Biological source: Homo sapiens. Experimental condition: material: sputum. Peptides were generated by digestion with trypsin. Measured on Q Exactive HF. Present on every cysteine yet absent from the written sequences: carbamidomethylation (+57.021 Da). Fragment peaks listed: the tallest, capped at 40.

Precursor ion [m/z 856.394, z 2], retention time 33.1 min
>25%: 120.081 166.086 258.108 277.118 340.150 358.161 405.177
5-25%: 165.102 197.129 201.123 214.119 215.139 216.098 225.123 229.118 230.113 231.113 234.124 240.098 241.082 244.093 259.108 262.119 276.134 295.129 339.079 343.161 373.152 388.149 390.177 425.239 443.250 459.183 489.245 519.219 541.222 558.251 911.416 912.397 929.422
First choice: ELDINTDGAVNFQEF
Confidence: probable, 90%
Alternatives: none
Formula: C75H110N18O28
Calculated monoisotopic mass: 1710.7737 Da
Share of listed intensity explained: 82%
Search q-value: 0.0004
Termini: one end was not made by the enzyme
Order not fixed by the main ion series: E1-D3, I4-A9, V10-Q13
Peak identities:
imm. F: 120.081
y2-H2O: 277.118
y1: 166.086
y3-H2O: 405.177
b3-H2O: 340.150
internal QE: 258.108
b3: 358.161
internal FQ: 276.134
b2-H2O: 225.123
internal NF-CO: 234.124
a2: 215.139
internal LD-CO: 201.123
internal NF: 262.119
internal NTDG: 388.149
internal NT: 216.098
internal NFQ: 390.177
internal VN: 214.119
b9: 929.422
b9-NH3: 912.397
internal NFQE: 519.219
internal QE-H2O: 240.098
internal DIN: 343.161
y2: 295.129
internal DGA: 244.093
internal VNFQ: 489.245
internal QE-CO: 230.113
internal LD: 229.118